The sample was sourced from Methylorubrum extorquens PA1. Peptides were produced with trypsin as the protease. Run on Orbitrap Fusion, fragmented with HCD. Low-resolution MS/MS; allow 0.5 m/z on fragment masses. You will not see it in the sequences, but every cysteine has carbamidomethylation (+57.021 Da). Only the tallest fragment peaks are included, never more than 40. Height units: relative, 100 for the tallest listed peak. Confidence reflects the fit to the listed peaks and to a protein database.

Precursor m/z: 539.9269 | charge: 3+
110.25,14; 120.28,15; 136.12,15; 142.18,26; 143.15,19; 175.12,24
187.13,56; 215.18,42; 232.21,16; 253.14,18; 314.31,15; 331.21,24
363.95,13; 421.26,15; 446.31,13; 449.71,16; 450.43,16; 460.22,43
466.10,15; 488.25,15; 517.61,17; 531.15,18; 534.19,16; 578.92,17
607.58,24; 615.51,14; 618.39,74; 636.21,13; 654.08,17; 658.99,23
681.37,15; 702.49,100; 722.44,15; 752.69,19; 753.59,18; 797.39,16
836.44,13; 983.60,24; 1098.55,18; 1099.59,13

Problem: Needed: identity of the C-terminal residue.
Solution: Arginine (R).

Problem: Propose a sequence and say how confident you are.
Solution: ITPAHDFNDFEVGR, probability 99%

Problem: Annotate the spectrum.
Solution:
110.25 → immonium H
120.28 → immonium F
175.12 → y1
187.13 → a2
215.18 → b2
232.21 → y2
314.31 → y3-NH3
331.21 → y3
460.22 → y4
534.19 → precursor-H2O+++
618.39 → y10++
654.08 → y11++
702.49 → y12++
722.44 → y6
836.44 → y7
983.60 → y8
1098.55 → y9
1099.59 → y9 M+1

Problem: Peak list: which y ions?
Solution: y1, y2, y3, y4, y6, y7, y8, y9, y10, y11 and y12.